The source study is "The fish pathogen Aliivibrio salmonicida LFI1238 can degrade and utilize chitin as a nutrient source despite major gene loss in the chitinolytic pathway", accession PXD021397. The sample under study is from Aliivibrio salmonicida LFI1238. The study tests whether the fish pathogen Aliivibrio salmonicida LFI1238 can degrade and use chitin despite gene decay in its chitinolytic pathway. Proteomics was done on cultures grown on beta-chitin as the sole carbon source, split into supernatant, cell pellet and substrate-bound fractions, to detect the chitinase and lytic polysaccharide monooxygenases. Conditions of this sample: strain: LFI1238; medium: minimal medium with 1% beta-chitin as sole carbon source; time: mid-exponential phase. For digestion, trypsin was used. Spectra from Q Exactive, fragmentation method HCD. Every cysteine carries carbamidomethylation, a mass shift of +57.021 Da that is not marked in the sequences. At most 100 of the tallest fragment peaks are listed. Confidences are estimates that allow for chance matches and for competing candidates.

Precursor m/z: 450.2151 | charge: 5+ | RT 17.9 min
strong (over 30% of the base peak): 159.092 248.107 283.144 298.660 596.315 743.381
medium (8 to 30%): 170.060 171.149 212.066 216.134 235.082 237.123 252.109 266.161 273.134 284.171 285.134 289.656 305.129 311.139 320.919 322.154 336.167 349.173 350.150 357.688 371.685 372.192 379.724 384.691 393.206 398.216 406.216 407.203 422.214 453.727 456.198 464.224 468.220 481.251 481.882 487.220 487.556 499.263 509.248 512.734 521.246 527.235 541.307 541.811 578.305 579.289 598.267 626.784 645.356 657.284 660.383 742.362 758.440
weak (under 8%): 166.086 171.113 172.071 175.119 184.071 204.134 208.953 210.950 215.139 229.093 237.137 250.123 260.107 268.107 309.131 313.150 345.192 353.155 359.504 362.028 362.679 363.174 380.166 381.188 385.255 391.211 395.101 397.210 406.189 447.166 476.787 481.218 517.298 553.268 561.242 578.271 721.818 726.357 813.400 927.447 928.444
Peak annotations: y2 at 284.171, y3 at 398.216, y4 at 499.263, y5 at 596.315, y5²⁺ at 298.660, y6 at 743.381, y6²⁺ at 372.192, y7²⁺ at 453.727, b2 at 216.134, b6²⁺ at 336.167, b7 at 742.362, b7²⁺ at 371.685, b8 at 813.400, b8²⁺ at 407.203, b9 at 927.447, b9²⁺ at 464.224, b10²⁺ at 521.246, b11²⁺ at 578.271, y2-H2O at 266.161, y3-NH3 at 381.188, y4-H2O at 481.251, y5-H2O at 578.305, y5-NH3 at 579.289, y5-H2O²⁺ at 289.656, y6-NH3 at 726.357, b3-H2O at 345.192, b7-H2O²⁺ at 362.679, b7-NH3²⁺ at 363.174, b10-NH3²⁺ at 512.734, internal GN at 172.071, internal NN at 229.093, internal NH at 252.109, internal YF-CO at 283.144, internal FH at 285.134, internal HGN at 309.131, internal YF at 311.139, internal PTN at 313.150, internal WY-CO at 322.154, internal WY at 350.150, internal TNH at 353.155, internal HGNA at 380.166, internal FHGN at 456.198, imm(W) at 159.092, b9+i at 928.444
Candidate sequences: {"SKFHGNAANNNWYFPTNHK": 0.99}
PTMs: none; Backbone bonds with an ion: 13 of 18; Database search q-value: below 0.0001; Protein: Exported protein, putative phage protein (VSAL_I1922, B6EGM7)